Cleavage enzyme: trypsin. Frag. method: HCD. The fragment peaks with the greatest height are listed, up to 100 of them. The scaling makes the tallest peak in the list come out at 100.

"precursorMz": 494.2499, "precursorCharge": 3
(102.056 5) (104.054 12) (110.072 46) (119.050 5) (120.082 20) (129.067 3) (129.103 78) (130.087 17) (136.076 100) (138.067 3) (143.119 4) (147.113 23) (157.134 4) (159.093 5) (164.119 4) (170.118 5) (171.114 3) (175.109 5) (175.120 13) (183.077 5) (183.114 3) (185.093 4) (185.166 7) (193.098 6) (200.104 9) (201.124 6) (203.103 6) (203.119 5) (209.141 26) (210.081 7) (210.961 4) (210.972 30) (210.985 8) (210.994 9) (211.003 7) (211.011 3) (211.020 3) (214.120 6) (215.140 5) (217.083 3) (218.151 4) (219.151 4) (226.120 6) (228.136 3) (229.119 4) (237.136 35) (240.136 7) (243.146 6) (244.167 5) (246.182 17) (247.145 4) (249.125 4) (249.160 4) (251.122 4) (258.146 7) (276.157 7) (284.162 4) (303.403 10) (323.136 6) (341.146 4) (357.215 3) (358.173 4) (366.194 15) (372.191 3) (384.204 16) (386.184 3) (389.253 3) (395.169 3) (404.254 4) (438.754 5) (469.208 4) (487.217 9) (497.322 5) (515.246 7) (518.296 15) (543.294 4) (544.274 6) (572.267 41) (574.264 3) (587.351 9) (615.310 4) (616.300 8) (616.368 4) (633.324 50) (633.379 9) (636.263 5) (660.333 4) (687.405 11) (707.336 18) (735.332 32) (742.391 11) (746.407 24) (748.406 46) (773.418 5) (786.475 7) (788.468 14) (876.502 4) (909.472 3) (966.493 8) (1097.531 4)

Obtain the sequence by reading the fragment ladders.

Precursor record: m/z 494.2499 | charge 3+ | neutral mass 1479.728 Da.

y fragments, read from the C-terminus, starting with one water and one proton (19.018):
y1 147.113: +128.095 = K
y2 276.157: +129.044 = E
y3 404.254: +128.097 = K
y4 518.296: +114.042 = N
y5 633.324: +115.028 = D
y6 746.407: +113.083 = L/I
y7 909.472: +163.065 = Y
y8 966.493: +57.021 = G
y9 1097.531: +131.038 = M
What is left from the last y ion to MH+: 383.20 = a gap of unknown composition

b series, read from the N-terminus, starting from a proton (1.007):
b2 237.136: +236.129 = maybe H + V; order not shown
b3 384.204: +147.068 = F
b4 515.246: +131.042 = M
b5 572.267: +57.021 = G
b6 735.332: +163.065 = Y

From these steps alone: <gap 236.129>FMGYLDNKEK. I and L are not distinguished.

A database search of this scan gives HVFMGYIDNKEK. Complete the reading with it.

HV accounts for the 236.129 gap (calc. 236.127).
Its calculated mass is 1479.718 Da, and the precursor gives 1479.728.

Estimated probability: 0.99
Assignments:
| m/z | ion |
|---|---|
| 102.056 | imm(E) |
| 104.054 | imm(M) |
| 110.072 | imm(H) |
| 120.082 | imm(F) |
| 129.103 | y1-H2O+ |
| 130.087 | y1-NH3+ |
| 136.076 | imm(Y) |
| 147.113 | y1+ |
| 201.124 | internal ID-CO |
| 209.141 | a2+ |
| 219.151 | internal VF-CO |
| 229.119 | internal ID |
| 237.136 | b2+ |
| 243.146 | internal NK |
| 247.145 | internal VF |
| 258.146 | y2-H2O+ |
| 276.157 | y2+ |
| 358.173 | internal DNK |
| 366.194 | b3-H2O+ |
| 372.191 | internal NKE |
| 384.204 | b3+ |
| 404.254 | y3+ |
| 487.217 | internal DNKE |
| 515.246 | b4+ |
| 518.296 | y4+ |
| 544.274 | a5+ |
| 572.267 | b5+ |
| 615.310 | y5-H2O+ |
| 616.300 | y5-NH3+ |
| 633.324 | y5+ |
| 707.336 | a6+ |
| 735.332 | b6+ |
| 746.407 | y6+ |
| 909.472 | y7+ |
| 966.493 | y8+ |
| 1097.531 | y9+ |